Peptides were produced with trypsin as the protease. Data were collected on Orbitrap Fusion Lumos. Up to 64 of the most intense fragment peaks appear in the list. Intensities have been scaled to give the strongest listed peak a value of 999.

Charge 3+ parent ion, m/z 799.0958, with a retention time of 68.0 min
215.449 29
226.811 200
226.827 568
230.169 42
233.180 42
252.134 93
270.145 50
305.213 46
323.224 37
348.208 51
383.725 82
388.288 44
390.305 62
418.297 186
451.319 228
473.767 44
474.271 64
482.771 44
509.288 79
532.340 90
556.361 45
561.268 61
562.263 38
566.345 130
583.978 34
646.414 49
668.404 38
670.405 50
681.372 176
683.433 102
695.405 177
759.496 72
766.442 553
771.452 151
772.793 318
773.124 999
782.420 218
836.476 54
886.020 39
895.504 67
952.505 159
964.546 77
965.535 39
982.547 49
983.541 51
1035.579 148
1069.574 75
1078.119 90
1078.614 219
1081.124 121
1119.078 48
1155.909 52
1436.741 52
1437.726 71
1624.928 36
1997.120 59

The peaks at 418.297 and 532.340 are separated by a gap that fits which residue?
Between the peaks lies a gap of 114.043, matching asparagine (N), for which the residue mass is 114.043.

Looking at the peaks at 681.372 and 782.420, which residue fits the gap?
The peaks are 101.048 apart, matching threonine (T) with residue mass 101.048.

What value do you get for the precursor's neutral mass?
2394.266 Da; that is (m/z − 1.00728) times 3.

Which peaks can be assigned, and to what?
y1	451.319
y2	566.345
y3	681.372
y4	782.420
y5	895.504
y7	1069.574
b1	418.297
b2	532.340
b3	695.405
b4	766.442
b6	964.546
b7	1035.579
y6-H2O^2	482.771
a1	390.305
internal APT-H2O	252.134
internal APT	270.145
internal PTAYQ	561.268
tag ion	305.213

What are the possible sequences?
  (tmtpro)-LNYAPTAYQSSLTDN(deam)K(tmtpro), 99%

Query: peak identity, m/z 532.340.
What appears at m/z 532.340 is b2, namely the first 2 residues (LN), charge 1+.

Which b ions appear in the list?
b1, b2, b3, b4, b6 and b7.